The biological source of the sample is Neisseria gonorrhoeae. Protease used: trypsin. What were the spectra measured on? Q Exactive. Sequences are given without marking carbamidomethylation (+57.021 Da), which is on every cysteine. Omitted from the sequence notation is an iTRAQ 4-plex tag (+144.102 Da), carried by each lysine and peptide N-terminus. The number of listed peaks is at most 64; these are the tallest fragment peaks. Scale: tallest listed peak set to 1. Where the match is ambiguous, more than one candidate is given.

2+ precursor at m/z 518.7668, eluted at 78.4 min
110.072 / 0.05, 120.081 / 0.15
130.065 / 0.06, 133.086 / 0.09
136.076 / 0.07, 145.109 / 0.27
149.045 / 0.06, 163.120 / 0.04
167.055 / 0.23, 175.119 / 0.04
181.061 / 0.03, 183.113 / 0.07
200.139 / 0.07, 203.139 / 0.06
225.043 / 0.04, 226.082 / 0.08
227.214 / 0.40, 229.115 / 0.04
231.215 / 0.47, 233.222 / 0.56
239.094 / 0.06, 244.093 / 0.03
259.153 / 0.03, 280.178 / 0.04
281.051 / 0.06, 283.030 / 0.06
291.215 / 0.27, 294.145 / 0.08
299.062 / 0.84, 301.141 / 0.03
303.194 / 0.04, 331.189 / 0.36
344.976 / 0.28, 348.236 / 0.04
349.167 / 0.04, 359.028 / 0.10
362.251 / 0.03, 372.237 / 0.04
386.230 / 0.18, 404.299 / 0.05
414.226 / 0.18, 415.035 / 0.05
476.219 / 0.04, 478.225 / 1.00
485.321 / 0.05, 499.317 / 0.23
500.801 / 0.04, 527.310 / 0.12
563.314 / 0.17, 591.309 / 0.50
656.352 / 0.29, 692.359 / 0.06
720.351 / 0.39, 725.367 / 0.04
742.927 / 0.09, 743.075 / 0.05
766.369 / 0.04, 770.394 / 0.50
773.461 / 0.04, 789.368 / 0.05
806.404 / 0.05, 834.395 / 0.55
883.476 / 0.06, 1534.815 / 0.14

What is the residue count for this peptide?
7 amino acid residues.

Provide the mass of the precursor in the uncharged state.
1035.519 Da. Working: subtract the proton mass 1.00728 from the m/z, then multiply by 2.

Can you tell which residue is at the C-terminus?
Alanine [A].

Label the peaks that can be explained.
[(203.139, "y2"), (331.189, "b1"), (478.225, "b2"), (591.309, "b3"), (720.351, "b4"), (834.395, "b5"), (414.226, "b2-CH4SO"), (527.310, "b3-CH4SO"), (656.352, "b4-CH4SO"), (770.394, "b5-CH4SO"), (883.476, "b6-CH4SO"), (303.194, "a1"), (563.314, "a3"), (692.359, "a4"), (806.404, "a5"), (145.109, "whole tag")]

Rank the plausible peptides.
WM(ox)LENLA (99%)

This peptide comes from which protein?
ADP-L-glycero-D-manno-heptose-6-epimerase (hldD, Q51061), residues 328 to 334 (shared; other genes: 1).

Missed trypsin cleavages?
Zero missed sites.

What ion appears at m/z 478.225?
m/z 478.225 is identified as b2, representing the first 2 residues (WM), charge 1+.

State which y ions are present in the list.
y2.